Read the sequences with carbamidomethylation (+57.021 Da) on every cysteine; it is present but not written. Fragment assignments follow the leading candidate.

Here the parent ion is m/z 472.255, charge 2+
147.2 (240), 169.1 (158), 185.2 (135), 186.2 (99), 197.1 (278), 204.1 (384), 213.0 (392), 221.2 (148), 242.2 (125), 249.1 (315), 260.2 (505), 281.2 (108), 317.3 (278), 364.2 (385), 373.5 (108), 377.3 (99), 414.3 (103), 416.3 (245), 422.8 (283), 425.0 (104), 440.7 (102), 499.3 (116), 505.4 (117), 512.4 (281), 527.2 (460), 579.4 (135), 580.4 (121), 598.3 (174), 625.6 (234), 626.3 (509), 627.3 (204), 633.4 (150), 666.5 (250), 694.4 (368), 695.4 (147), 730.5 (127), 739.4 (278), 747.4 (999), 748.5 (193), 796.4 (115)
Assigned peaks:
* 147.2 = y1 +K
* 377.3 = y3 +VM
* 505.4 = y4 +Q
* 633.4 = y5 +Q
* 317.3 = y5++
* 747.4 = y6 +N
* 197.1 = b2 +[+26.0157]-VA
* 666.5 = b6
* 260.2 = y2-H2O
* 730.5 = y6-NH3
* 169.1 = a2
* 748.5 = y6 M+1
Call: [+26.0157]-VANQQVMK (prob. 0.45); or something unlisted (prob. 0.55)
Measured neutral mass: 942.495 Da

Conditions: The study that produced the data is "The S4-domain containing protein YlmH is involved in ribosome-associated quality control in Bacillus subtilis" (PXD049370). Source organism: Bacillus subtilis subsp. subtilis str. 168. Experimental condition: strain: 168; material: cells; medium: LB; extract: anti-FLAG affinity pull-down, in-gel tryptic digest. Proteins were subjected to digestion with trypsin. Instrument: Q Exactive Plus. Low-resolution MS/MS; allow 0.5 m/z on fragment masses.